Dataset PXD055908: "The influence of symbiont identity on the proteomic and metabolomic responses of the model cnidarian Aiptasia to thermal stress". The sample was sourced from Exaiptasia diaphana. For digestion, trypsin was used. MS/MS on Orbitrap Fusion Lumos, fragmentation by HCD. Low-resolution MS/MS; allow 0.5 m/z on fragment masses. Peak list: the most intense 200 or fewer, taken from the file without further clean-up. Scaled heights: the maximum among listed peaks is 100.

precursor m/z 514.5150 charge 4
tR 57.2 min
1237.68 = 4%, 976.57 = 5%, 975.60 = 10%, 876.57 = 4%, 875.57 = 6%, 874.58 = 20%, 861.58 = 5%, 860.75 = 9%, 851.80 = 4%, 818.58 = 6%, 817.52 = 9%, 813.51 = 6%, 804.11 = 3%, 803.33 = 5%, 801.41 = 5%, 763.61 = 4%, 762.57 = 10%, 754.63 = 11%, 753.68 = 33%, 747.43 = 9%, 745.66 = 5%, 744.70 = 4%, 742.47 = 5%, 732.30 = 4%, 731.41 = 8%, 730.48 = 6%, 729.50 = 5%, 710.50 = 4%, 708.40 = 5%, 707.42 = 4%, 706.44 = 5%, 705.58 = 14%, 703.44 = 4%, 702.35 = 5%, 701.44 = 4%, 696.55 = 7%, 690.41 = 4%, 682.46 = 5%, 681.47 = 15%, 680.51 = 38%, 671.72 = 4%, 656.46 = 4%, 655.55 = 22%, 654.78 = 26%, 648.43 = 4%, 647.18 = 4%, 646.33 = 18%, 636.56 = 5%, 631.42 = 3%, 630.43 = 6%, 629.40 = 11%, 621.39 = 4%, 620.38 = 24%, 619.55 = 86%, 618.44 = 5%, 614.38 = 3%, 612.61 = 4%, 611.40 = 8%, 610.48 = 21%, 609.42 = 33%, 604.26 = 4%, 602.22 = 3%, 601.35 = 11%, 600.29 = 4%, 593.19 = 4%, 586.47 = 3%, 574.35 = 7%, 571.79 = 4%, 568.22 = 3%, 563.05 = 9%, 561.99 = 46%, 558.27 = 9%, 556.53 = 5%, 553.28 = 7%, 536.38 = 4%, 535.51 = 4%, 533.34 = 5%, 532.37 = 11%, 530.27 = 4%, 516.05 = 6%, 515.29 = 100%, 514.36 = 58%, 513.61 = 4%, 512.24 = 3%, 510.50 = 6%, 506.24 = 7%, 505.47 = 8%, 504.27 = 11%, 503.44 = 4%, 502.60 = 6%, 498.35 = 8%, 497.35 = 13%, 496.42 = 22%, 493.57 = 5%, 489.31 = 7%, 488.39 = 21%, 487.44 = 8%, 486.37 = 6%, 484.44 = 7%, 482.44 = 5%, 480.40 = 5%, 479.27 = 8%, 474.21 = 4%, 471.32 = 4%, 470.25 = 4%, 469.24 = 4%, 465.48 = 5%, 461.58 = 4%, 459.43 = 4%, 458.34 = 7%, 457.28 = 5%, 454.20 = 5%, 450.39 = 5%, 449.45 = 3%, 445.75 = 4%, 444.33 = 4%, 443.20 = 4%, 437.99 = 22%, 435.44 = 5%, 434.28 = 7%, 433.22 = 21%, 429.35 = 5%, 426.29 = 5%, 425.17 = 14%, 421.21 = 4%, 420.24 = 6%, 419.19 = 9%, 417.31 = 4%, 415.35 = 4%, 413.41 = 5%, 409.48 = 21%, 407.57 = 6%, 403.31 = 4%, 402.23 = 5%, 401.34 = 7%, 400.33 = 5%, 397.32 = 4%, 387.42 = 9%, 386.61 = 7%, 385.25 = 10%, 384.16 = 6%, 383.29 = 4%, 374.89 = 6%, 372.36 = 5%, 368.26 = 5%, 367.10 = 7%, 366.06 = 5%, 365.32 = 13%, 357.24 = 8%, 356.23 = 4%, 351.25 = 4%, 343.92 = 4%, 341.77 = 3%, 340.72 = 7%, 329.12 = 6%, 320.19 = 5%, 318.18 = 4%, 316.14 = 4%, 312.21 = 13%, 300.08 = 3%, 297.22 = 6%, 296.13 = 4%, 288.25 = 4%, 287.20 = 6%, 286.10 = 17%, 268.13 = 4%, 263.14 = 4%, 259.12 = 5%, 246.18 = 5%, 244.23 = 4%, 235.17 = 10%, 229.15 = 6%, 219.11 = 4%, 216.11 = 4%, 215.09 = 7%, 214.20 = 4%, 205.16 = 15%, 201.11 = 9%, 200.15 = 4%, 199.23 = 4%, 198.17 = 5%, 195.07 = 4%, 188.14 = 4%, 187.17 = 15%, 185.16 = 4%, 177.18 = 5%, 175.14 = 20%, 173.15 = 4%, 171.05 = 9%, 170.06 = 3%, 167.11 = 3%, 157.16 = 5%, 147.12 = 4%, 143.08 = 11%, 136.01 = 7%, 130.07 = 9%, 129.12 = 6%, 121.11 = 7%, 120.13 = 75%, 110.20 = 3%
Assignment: FGLDVNTADFTGHALALHR
Confidence in the match: 99%
Modified residues: none
Monoisotopic mass: 2054.0334 Da
Share of listed intensity explained: 38%
Bonds covered: 17 of 18
Protein: Rab GDP dissociation inhibitor (A0A913XNJ2)
Residues: 184-202
Species: Exaiptasia diaphana
Neutral mass: 2054.031 Da
Assigned peaks: {"175.14": "y(1) +R", "312.21": "y(2) +H", "425.17": "y(3) +L", "496.42": "y(4) +A", "609.42": "y(5) +L", "680.51": "y(6) +A", "340.72": "y(6)++", "817.52": "y(7) +H", "409.48": "y(7)++", "874.58": "y(8) +G", "437.99": "y(8)++", "975.60": "y(9) +T", "488.39": "y(9)++", "561.99": "y(10)++ +F", "1237.68": "y(11) +D", "619.55": "y(11)++", "654.78": "y(12)++ +A", "705.58": "y(13)++ +T", "762.57": "y(14)++ +N", "205.16": "b(2) +FG", "318.18": "b(3) +L", "433.22": "b(4) +D", "532.37": "b(5) +V", "646.33": "b(6) +N", "747.43": "b(7) +T", "696.55": "y(13)-H2O++", "187.17": "b(2)-H2O", "458.34": "b(9)-H2O++", "177.18": "a(2)", "504.27": "a(5)", "110.20": "immonium H", "120.13": "immonium F", "426.29": "y(3) isotope", "434.28": "b(4) isotope", "533.34": "b(5) isotope", "647.18": "b(6) isotope", "681.47": "y(6) isotope", "875.57": "y(8) isotope", "976.57": "y(9) isotope"}